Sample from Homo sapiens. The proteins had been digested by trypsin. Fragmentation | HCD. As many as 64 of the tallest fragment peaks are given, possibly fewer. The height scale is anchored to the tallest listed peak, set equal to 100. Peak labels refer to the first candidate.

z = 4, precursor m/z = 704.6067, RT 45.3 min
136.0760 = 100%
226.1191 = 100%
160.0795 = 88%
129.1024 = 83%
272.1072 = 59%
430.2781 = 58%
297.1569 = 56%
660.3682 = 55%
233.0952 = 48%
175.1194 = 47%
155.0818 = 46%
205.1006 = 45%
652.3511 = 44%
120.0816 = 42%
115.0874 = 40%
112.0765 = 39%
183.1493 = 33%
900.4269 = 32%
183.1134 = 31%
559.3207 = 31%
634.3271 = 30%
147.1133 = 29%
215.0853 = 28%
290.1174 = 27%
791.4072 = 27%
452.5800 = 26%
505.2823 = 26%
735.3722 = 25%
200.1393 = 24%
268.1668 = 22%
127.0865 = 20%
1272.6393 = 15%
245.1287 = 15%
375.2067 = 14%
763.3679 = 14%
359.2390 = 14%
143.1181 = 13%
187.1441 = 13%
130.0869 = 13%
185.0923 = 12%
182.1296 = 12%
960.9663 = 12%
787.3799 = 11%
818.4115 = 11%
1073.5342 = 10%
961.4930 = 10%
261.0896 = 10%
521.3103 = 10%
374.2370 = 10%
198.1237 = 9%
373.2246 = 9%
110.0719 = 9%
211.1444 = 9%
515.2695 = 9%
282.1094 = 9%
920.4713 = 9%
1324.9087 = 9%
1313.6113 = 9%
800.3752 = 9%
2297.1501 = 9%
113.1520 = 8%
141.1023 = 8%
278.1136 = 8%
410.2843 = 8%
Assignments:
147.1133,y1 +K
374.2370,y3 +NI
505.2823,y4 +M
634.3271,y5 +E
763.3679,y6 +E
900.4269,y7 +H
1272.6393,y10 +PFK
233.0952,b2 +MT
290.1174,b3 +G
129.1024,y1-H2O
130.0869,y1-NH3
215.0853,b2-H2O
272.1072,b3-H2O
652.3511,b7-H2O
205.1006,a2
268.1668,LGP internal
297.1569,PQA internal
373.2246,PFK internal
110.0719,immonium H
120.0816,immonium F
136.0760,immonium Y
Sequence: MTGLGPLPQALYNGEPFKHEEMNIK via the M+1 peak
Certainty: 80%
Next best: MTGLGPLPQALYN[Deamidated]GEPFKHEEMNIK, 10%
The 1 Da shift has two readings: isotope or deamidation.
Protein match: UDP-glucose:glycoprotein glucosyltransferase 2 (UGGT2, Q9NYU1)
Organism: Homo sapiens